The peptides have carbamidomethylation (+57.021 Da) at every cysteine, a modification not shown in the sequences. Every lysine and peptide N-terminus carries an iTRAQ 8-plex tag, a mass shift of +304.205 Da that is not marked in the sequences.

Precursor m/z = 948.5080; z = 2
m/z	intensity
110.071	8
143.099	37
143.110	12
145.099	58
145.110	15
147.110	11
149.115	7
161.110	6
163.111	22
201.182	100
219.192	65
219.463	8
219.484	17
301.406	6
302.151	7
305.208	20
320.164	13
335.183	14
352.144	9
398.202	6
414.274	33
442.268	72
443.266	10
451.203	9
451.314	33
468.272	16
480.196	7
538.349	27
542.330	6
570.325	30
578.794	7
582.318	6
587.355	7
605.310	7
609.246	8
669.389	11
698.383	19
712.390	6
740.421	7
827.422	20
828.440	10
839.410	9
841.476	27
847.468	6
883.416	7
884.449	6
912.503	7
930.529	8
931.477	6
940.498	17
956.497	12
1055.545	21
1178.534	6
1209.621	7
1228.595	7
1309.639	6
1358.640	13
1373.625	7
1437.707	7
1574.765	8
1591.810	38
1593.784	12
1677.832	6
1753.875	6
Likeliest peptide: HQQEIDTAMSK, confident, 99%
Elemental formula: C66[13C]14H134N22[15N]2O26S | Intensity explained: 39% | Residues the ladder does not order: none
Ion assignments: 442.268 b1, 414.274 a1, 451.314 y1, 570.325 b2, 841.476 y5, 538.349 y2, 1055.545 b6, 305.208 tag ion, 827.422 b4, 698.383 b3, 940.498 b5, 1358.640 b9, 956.497 y6, 669.389 y3, 110.071 H immonium, 605.310 b8-H2O(2+), 740.421 y4, 1209.621 b8-H2O, 578.794 b7(2+), 1437.707 y10-NH3, 542.330 a2, 1309.639 y9-NH3

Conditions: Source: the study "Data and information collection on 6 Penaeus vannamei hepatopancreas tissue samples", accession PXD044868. Source organism: Penaeus vannamei. Experimental condition: material: hepatopancreas; treatment: white spot syndrome virus infection; time: 12 h post infection. Digestion was done with trypsin. Mass spectrometer used: Q Exactive HF.